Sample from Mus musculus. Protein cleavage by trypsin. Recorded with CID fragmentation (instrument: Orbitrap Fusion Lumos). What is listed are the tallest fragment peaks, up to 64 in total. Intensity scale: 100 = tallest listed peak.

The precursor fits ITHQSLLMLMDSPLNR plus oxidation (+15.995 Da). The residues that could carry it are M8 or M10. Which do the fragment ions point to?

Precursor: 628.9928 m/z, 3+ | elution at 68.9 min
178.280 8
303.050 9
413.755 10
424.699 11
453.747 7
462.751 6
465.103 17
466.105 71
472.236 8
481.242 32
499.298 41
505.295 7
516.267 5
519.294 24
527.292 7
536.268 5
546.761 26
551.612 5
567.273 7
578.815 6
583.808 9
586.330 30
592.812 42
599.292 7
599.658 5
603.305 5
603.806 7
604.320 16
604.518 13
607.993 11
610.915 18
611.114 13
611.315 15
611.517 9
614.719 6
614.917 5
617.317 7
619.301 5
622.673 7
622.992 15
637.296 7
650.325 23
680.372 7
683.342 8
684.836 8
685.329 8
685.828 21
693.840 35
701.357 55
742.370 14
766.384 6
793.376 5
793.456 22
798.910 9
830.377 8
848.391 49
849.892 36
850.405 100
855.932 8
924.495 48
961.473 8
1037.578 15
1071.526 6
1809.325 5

On the basis of y8^2 at 481.242, y7 at 848.391 and b8 at 924.495, the site that fits is M10, not M8. ITHQSLLMLM[+15.9949]DSPLNR, with M10 as the site.

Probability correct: 99%
Matched peaks: [(499.298, "y4"), (586.330, "y5"), (701.357, "y6"), (848.391, "y7"), (424.699, "y7^2"), (961.473, "y8"), (481.242, "y8^2"), (546.761, "y9^2"), (603.305, "y10^2"), (680.372, "b6"), (793.456, "b7"), (924.495, "b8"), (462.751, "b8^2"), (1037.578, "b9"), (519.294, "b9^2"), (592.812, "b10^2"), (650.325, "b11^2"), (693.840, "b12^2"), (742.370, "b13^2"), (798.910, "b14^2"), (855.932, "b15^2"), (683.342, "y6-H2O"), (830.377, "y7-H2O"), (472.236, "y8-H2O^2"), (453.747, "b8-H2O^2"), (583.808, "b10-H2O^2"), (684.836, "b12-H2O^2"), (685.329, "b12-NH3^2"), (622.992, "parent-H2O^3"), (603.806, "y10^2 isotope")]